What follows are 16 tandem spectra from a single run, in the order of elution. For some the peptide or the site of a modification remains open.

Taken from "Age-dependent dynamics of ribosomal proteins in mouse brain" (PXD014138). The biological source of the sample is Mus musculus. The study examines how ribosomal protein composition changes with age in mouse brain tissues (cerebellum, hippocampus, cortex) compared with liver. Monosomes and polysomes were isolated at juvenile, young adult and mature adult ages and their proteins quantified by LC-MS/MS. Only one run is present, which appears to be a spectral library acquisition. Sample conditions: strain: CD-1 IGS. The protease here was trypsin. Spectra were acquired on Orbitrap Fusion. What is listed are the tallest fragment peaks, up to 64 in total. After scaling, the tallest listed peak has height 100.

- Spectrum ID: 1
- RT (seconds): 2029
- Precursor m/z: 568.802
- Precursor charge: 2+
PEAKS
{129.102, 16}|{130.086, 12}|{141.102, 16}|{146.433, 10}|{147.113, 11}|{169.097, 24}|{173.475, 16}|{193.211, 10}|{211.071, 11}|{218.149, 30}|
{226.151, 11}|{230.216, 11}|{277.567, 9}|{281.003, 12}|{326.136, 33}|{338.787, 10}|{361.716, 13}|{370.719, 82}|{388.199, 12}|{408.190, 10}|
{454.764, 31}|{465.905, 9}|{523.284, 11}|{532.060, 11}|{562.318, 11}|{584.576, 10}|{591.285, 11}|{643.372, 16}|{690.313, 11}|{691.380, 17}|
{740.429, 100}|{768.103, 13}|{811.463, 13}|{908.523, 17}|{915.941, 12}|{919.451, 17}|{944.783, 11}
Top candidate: [+27.9949]-EAPAPPKAEAK
Conf.: 0.85
Competing matches: other - 0.15
PTMs: formylation on the N-terminus; Calculated mass: 1135.5873 Da
What each peak is:
- y7, 740.429
- y7++, 370.719
- b3, 326.136
- y9++, 454.764
- y2, 218.149
- int(AP), 169.097
- y9, 908.523
- b9, 919.451
- y6, 643.372
- y1-H2O, 129.102
- int(AP-CO), 141.102
- y7-H2O++, 361.716
- y8, 811.463
- y1-NH3, 130.086
- int(PPKAE), 523.284
- b2-H2O, 211.071
- y1, 147.113
- b6, 591.285

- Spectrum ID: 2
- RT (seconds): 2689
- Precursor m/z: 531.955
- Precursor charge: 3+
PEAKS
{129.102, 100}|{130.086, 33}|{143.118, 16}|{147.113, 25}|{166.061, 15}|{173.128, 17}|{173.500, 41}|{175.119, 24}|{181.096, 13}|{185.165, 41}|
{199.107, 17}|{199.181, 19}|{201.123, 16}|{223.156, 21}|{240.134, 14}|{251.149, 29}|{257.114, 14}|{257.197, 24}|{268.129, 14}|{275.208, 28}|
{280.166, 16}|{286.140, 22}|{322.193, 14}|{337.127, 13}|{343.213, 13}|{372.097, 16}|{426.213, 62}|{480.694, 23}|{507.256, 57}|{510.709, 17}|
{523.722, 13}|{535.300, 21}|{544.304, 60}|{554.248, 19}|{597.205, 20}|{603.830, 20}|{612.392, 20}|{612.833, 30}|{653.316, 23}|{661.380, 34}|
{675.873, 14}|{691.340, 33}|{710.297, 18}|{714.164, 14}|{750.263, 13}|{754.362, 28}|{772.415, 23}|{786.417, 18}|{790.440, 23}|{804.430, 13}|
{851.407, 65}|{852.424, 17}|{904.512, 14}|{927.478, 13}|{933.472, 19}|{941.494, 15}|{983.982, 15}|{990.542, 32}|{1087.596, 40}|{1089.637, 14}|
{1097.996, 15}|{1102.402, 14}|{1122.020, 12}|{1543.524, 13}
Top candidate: [+27.9949]-DLLHPSLEEEKKK
Conf.: 0.85
Competing matches: other - 0.15
PTMs: formylation on the N-terminus; Calculated mass: 1592.8410 Da
What each peak is:
- y1-H2O, 129.102
- y9++, 544.304
- b4, 507.256
- y9, 1087.596
- y5, 661.380
- b6, 691.340
- y1-NH3, 130.086
- y8, 990.542
- y10++, 612.833
- y2, 275.208
- y1, 147.113
- y2-H2O, 257.197
- y6, 790.440
- y6-H2O, 772.415
- y9-H2O++, 535.300
- y10-H2O++, 603.830
- b8, 933.472
- b7-H2O, 786.417
- y5-H2O++, 322.193
- b2, 257.114
- b7, 804.430

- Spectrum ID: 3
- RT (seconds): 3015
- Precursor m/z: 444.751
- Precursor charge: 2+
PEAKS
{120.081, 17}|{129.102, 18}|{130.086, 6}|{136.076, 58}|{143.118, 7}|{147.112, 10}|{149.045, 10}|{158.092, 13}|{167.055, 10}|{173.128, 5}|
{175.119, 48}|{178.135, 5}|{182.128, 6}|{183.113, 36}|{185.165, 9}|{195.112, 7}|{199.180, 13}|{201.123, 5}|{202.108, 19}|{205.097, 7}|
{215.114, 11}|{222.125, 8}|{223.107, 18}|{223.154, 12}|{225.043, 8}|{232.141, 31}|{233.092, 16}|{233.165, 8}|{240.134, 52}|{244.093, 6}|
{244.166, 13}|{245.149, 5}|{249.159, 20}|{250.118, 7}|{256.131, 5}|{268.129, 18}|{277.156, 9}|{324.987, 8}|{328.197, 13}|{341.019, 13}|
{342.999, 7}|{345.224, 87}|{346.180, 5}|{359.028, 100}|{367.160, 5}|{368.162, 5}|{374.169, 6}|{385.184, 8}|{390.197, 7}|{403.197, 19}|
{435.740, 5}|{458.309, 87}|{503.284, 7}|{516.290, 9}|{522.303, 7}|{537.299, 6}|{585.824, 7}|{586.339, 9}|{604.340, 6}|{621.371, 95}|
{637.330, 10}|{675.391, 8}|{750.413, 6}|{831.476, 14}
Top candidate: GQ[-17.0265]VYILGR
Conf.: 0.70
Competing matches: other - 0.30
What each peak is:
- y5, 621.371
- y3, 345.224
- y4, 458.309
- Y immonium, 136.076
- a3, 240.134
- y1, 175.119
- y2, 232.141
- int(YI-CO), 249.159
- b3, 268.129
- y7, 831.476
- y3-NH3, 328.197
- y1-NH3, 158.092
- y2-NH3, 215.114
- int(YI), 277.156
- b3-H2O, 250.118
- int(Q[-17.0265]VY), 374.169
- y5-NH3, 604.340

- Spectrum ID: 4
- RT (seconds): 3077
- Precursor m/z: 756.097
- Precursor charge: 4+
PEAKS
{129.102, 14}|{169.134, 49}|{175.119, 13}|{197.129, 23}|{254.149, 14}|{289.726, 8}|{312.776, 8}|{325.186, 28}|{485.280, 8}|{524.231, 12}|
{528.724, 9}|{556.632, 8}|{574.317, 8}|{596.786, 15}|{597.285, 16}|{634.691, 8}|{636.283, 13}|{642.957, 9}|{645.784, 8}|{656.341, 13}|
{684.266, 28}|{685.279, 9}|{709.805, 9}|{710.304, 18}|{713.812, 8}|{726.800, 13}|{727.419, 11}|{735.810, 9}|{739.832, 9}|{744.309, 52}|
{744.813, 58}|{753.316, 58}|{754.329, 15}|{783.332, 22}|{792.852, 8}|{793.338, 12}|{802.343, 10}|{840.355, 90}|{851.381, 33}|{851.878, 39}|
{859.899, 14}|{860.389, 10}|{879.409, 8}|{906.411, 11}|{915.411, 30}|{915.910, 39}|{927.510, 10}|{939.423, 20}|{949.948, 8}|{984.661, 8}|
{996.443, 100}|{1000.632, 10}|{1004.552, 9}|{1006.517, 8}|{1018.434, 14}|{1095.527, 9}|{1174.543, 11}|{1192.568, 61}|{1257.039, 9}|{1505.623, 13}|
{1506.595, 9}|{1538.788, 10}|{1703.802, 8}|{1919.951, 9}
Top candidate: GASDTPHHQSPSSESPVQPVGVGVC[+57.0215]SMMR
Conf.: 0.90
Competing matches: none found
PTMs: carbamidomethylation on C25; Calculated mass: 3020.3539 Da
What each peak is:
- y9, 996.443
- y7, 840.355
- y11, 1192.568
- b15-NH3++, 744.813
- b15++, 753.316
- b15-H2O++, 744.309
- int(PV-CO), 169.134
- b18++ 13C, 915.910
- b17++ 13C, 851.878
- b17++, 851.381
- b18++, 915.411
- int(PVQ), 325.186
- y5, 684.266
- int(PV), 197.129
- y6, 783.332
- y8, 939.423
- y11++ 13C, 597.285
- y11++, 596.786
- int(PVG), 254.149
- b10, 1018.434
- b15, 1505.623
- b13-H2O++, 636.283
- y1, 175.119
- b16-NH3++, 793.338
- y4, 524.231
- y11-H2O, 1174.543
- b18-H2O++, 906.411
- y10, 1095.527
- b19+++, 642.957
- b14++, 709.805

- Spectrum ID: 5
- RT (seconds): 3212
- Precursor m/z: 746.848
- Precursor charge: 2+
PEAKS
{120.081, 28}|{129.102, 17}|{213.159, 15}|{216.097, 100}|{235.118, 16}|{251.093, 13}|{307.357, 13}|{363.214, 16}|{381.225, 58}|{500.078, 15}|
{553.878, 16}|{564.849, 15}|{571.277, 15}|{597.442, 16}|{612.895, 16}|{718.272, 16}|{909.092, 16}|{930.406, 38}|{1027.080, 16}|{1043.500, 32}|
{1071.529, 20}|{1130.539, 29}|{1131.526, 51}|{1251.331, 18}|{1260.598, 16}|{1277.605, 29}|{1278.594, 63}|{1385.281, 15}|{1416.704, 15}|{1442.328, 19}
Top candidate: SQFSLTN[-17.0265]GMYPHK
Conf.: 0.35
Competing matches: other - 0.65
What each peak is:
- b2, 216.097
- y3, 381.225
- y8, 930.406
- y9, 1043.500
- y10, 1130.539
- y11, 1277.605
- F immonium, 120.081
- y1-H2O, 129.102
- int(PH), 235.118
- y3-H2O, 363.214

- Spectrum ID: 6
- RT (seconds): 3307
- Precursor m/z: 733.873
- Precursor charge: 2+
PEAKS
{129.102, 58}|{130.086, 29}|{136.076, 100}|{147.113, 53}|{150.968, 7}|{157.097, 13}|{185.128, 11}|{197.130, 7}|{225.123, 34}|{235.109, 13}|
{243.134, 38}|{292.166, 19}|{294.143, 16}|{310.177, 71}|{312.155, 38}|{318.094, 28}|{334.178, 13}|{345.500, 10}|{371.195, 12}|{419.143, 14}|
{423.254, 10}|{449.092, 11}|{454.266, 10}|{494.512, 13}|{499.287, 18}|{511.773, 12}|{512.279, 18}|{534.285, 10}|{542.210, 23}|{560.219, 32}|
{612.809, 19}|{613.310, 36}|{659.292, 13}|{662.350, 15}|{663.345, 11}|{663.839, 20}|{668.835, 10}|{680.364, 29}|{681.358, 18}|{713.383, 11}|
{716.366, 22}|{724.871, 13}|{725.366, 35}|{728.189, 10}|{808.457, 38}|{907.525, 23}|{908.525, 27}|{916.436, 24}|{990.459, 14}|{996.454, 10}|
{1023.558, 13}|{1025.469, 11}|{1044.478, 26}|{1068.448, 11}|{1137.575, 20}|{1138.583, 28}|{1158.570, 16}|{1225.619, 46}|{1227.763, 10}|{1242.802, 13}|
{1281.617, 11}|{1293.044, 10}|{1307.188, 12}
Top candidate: [+27.9949]-LTSDDVKEQIYK
Conf.: 0.90
Competing matches: none found
PTMs: formylation on the N-terminus; Calculated mass: 1465.7300 Da
What each peak is:
- Y immonium, 136.076
- y2, 310.177
- y1-H2O, 129.102
- y1, 147.113
- b2, 243.134
- y6, 808.457
- b3-H2O, 312.155
- parent-NH3++, 725.366
- b2-H2O, 225.123
- b5, 560.219
- y5, 680.364
- y1-NH3, 130.086
- y9 13C, 1138.583
- int(SDD), 318.094
- b9, 1044.478
- b8, 916.436
- b5-H2O, 542.210
- y7, 907.525
- y9, 1137.575
- y10++, 612.809
- y2-H2O, 292.166
- int(KEQI), 499.287
- y5-H2O, 662.350
- int(TSDD), 419.143
- b6, 659.292
- parent-H2O++, 724.871
- int(EQI), 371.195
- y8++, 511.773
- y11++, 663.345
- y3, 423.254
- y7++, 454.266
- y4-NH3, 534.285

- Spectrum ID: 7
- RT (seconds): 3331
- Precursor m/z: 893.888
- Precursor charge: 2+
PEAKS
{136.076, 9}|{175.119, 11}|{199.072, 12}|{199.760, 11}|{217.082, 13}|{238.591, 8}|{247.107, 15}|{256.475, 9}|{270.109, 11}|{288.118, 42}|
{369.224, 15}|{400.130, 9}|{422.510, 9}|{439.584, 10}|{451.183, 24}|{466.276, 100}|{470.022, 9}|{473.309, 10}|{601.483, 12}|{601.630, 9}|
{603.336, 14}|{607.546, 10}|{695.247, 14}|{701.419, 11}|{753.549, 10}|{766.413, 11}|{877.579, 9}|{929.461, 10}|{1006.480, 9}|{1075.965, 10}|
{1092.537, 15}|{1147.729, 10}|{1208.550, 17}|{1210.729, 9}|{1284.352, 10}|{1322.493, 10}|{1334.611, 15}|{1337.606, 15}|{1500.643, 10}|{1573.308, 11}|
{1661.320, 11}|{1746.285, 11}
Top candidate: [+27.9949]-STAYEDYYYHPPPR
Conf.: 0.85
Competing matches: other - 0.15
PTMs: formylation on the N-terminus; Calculated mass: 1785.7635 Da
What each peak is:
- y4, 466.276
- b3, 288.118
- b4, 451.183
- y3, 369.224
- b6, 695.247
- y5, 603.336
- b2, 217.082
- b2-H2O, 199.072
- b3-H2O, 270.109
- y1, 175.119
- y7, 929.461
- Y immonium, 136.076

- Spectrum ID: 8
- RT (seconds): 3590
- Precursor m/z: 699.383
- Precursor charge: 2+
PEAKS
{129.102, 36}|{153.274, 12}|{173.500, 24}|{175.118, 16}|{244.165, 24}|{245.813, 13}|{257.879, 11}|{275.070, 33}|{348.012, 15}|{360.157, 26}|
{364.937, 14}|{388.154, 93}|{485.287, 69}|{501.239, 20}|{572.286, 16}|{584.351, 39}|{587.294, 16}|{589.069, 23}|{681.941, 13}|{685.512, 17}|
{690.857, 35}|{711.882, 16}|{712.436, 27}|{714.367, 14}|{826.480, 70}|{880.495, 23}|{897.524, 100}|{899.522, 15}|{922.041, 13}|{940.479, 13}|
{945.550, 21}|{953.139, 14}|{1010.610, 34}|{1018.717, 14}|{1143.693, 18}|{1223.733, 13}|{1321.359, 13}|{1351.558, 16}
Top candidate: [+27.9949]-DMLLANKVPAAAR
Conf.: 0.85
Competing matches: other - 0.15
PTMs: formylation on the N-terminus; Calculated mass: 1396.7497 Da
What each peak is:
- y9, 897.524
- b3, 388.154
- y8, 826.480
- y5, 485.287
- y6, 584.351
- parent-NH3++, 690.857
- y10, 1010.610
- b2, 275.070
- y7, 712.436
- a3, 360.157
- y9-NH3, 880.495
- b4, 501.239
- y1, 175.118
- b5, 572.286

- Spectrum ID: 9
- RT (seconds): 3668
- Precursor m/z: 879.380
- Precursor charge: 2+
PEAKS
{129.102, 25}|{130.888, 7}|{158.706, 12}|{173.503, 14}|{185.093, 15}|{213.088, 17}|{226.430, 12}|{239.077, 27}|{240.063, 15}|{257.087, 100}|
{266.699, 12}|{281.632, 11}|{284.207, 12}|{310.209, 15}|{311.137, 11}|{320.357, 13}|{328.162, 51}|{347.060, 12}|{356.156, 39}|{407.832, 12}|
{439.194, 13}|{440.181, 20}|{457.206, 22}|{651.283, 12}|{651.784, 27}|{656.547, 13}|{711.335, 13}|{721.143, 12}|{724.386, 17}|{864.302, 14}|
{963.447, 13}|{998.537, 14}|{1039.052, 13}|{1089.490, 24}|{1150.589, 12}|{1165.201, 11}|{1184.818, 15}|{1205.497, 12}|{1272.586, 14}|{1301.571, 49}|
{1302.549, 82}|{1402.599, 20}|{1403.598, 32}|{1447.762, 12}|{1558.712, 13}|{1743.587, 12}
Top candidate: [+27.9949]-NNVTPDMMEEMYKK
Conf.: 0.25
Competing matches: other - 0.75
What each peak is:
- b2, 257.087
- a3, 328.162
- y10, 1301.571
- b3, 356.156
- y11 13C, 1403.598
- b2-H2O, 239.077
- y1-H2O, 129.102
- y8, 1089.490
- b4, 457.206
- b4-NH3, 440.181
- y11, 1402.599
- int(PD), 213.088
- int(PD-CO), 185.093
- b2-NH3, 240.063
- b4-H2O, 439.194
- y10++, 651.283

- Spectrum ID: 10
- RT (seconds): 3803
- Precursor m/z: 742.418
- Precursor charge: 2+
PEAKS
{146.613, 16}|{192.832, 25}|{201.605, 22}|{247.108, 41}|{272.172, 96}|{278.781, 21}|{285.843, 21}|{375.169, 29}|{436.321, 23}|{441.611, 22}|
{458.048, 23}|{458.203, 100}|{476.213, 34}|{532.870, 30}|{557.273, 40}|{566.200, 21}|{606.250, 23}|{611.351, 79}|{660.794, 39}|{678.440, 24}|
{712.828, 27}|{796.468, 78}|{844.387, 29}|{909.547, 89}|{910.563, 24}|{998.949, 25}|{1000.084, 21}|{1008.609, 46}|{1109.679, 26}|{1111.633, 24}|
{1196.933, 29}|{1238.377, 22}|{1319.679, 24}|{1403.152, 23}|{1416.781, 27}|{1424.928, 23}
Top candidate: [+27.9949]-FAQTVIGKPIEPR
Conf.: 0.85
Competing matches: other - 0.15
PTMs: formylation on the N-terminus; Calculated mass: 1482.8195 Da
What each peak is:
- b4-H2O, 458.203
- y2, 272.172
- y8, 909.547
- y5, 611.351
- y7, 796.468
- y9, 1008.609
- b2, 247.108
- b5-H2O, 557.273
- b4, 476.213
- b3, 375.169
- y10, 1109.679

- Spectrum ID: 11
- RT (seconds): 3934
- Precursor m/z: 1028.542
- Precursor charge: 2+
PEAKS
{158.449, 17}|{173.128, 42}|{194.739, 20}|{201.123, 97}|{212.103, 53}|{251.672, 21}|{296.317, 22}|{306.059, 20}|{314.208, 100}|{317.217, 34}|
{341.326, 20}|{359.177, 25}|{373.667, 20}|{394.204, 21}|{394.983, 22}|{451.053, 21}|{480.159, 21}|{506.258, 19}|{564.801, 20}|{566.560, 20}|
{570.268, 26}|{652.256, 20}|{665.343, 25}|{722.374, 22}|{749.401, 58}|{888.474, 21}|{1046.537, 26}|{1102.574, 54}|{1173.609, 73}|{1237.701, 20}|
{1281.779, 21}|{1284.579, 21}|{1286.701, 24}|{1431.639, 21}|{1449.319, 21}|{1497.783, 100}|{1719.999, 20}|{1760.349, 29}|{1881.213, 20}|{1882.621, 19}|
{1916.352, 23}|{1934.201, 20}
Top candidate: TVLMNPNIAS[+27.9949]VQTNEVGLK
Conf.: 0.35
Competing matches: other - 0.65
What each peak is:
- b3, 314.208
- y14, 1497.783
- b2, 201.123
- y11, 1173.609
- y14++, 749.401
- y10, 1102.574
- int(NP), 212.103
- a2, 173.128
- y3, 317.217
- int(LMN), 359.177
- y12, 1286.701
- y8, 888.474

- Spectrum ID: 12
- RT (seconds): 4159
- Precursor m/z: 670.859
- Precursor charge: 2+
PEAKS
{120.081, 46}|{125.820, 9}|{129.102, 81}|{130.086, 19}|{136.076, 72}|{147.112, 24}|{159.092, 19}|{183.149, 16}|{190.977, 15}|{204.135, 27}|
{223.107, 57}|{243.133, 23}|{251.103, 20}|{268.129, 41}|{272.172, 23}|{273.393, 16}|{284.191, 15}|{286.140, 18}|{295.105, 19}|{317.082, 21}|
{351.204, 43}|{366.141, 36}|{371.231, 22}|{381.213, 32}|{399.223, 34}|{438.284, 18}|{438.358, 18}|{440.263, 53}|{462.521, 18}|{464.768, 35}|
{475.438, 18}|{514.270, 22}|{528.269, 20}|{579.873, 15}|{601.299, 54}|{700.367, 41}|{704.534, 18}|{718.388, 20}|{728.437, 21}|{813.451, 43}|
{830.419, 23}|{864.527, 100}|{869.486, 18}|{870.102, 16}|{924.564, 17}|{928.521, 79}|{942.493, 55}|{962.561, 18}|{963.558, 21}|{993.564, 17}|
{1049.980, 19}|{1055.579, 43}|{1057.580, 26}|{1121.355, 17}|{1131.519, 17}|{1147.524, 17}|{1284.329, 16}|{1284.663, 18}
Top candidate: [+27.9949]-EKLELVSYFGK
Conf.: 0.80
Competing matches: EK[+27.9949]LELVSYFGK - 0.05; other - 0.15
Same sequence; the site is what is uncertain.
What each peak is for the first candidate:
- y1-H2O, 129.102
- Y immonium, 136.076
- y8, 942.493
- y5, 601.299
- F immonium, 120.081
- y9, 1055.579
- y3, 351.204
- y7, 813.451
- y6, 700.367
- b2-H2O, 268.129
- b3, 399.223
- b3-H2O, 381.213
- y2, 204.135
- y1, 147.112
- a3, 371.231
- y4, 514.270
- b4, 528.269
- y1-NH3, 130.086
- b2, 286.140

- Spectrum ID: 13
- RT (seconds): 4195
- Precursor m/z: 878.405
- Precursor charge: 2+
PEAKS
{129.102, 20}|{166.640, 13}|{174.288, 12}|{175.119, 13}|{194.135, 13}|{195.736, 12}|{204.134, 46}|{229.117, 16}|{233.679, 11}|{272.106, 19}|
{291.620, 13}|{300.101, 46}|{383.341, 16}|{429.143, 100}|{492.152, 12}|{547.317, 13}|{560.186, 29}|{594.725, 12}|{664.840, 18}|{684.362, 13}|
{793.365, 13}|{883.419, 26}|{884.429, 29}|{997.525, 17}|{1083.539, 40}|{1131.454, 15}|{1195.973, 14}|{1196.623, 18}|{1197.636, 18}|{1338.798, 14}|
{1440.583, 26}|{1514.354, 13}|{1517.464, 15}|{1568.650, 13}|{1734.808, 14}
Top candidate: C[+39.9949]GVEMLSLHDAENIGK
Conf.: 0.40
Competing matches: other - 0.60
What each peak is:
- b4, 429.143
- b3, 300.101
- y2, 204.134
- y10, 1083.539
- y8 13C, 884.429
- b5, 560.186
- y8, 883.419
- y1-H2O, 129.102
- a3, 272.106
- y11 13C, 1197.636
- y11, 1196.623
- int(VE), 229.117

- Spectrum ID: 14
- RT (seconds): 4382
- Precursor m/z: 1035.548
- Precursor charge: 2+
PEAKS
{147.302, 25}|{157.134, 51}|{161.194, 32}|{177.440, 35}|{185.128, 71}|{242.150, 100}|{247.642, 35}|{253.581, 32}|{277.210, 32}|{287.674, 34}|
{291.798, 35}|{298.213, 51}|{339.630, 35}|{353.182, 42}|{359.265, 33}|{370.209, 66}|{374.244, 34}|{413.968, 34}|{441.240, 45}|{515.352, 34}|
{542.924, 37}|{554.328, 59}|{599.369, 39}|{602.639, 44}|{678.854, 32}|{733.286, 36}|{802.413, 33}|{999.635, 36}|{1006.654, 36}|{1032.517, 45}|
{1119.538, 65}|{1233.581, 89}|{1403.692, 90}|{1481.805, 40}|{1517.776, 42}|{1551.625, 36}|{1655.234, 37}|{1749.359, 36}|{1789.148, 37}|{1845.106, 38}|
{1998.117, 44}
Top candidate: AILQQLGLNSTC[+57.0215]D[-18.0106]DSILVK
Conf.: 0.15
Competing matches: AILQQLGLNSTC[+57.0215]DD[-18.0106]SILVK - 0.15; other - 0.70
Same sequence; the site is what is uncertain.
What each peak is for the first candidate:
- y13, 1403.692
- y11, 1233.581
- b2, 185.128
- int(LQQ), 370.209
- y10, 1119.538
- b5, 554.328
- a2, 157.134
- b3, 298.213
- y9, 1032.517
- y3, 359.265

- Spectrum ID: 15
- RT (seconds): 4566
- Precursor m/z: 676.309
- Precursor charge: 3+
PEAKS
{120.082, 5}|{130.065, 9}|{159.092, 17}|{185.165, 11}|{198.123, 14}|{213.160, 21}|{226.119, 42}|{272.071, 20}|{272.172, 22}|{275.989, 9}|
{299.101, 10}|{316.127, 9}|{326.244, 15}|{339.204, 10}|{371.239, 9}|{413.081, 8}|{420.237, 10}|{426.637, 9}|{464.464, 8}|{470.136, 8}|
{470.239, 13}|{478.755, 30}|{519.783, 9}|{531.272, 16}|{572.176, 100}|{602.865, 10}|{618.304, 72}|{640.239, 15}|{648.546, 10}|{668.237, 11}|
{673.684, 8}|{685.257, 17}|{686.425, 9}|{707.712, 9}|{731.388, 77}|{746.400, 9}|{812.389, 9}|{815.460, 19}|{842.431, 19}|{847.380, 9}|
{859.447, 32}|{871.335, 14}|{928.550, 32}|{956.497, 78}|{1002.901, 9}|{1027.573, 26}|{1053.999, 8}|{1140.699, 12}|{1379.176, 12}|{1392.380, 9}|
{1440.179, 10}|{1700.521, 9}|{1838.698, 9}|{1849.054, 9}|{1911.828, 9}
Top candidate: C[+57.0215]Q[-17.0265]ENGLWEAPQISC[+57.0215]VPR
Conf.: 0.40
Competing matches: C[+57.0215]QEN[-17.0265]GLWEAPQISC[+57.0215]VPR - 0.35; other - 0.25
Same sequence; the site is what is uncertain.
What each peak is for the first candidate:
- b5, 572.176
- y8, 956.497
- y6, 731.388
- y5, 618.304
- int(PQ), 226.119
- y7, 859.447
- y8++, 478.755
- y2, 272.172
- b2, 272.071
- y7-NH3, 842.431
- W immonium, 159.092
- b6, 685.257
- y4, 531.272
- b7, 871.335
- int(PQ-CO), 198.123
- y8-NH3++, 470.239
- b6-NH3, 668.237
- int(PQI), 339.204
- int(WE), 316.127
- y3, 371.239

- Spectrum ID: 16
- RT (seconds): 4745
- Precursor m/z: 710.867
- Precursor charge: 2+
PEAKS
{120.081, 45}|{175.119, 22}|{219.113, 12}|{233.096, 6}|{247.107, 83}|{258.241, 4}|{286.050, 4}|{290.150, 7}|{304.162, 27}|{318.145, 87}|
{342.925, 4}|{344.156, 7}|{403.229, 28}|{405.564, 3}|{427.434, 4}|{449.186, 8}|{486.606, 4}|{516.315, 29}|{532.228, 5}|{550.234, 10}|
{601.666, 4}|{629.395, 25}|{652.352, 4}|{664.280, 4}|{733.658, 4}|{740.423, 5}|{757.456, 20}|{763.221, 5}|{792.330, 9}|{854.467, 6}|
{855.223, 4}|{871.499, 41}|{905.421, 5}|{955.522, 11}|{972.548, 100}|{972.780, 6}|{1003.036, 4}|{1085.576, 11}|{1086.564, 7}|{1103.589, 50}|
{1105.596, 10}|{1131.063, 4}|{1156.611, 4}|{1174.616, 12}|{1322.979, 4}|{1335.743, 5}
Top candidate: [+27.9949]-AFAMTNQILVER
Conf.: 0.85
Competing matches: other - 0.15
PTMs: formylation on the N-terminus; Calculated mass: 1419.7180 Da
What each peak is:
- y8, 972.548
- b3, 318.145
- b2, 247.107
- y9, 1103.589
- F immonium, 120.081
- y7, 871.499
- y4, 516.315
- y3, 403.229
- y2, 304.162
- y5, 629.395
- y1, 175.119
- y6, 757.456
- y10, 1174.616
- a2, 219.113
- y9-H2O, 1085.576
- y8-NH3, 955.522
- b5, 550.234
- b7, 792.330
- b4, 449.186
- int(TNQ), 344.156
- y9-NH3, 1086.564
- a3, 290.150
- int(MT), 233.096
- y7-NH3, 854.467
- b8, 905.421
- b5-H2O, 532.228
- y6-NH3, 740.423
- y10-H2O, 1156.611
- y11-H2O++, 652.352
- b6, 664.280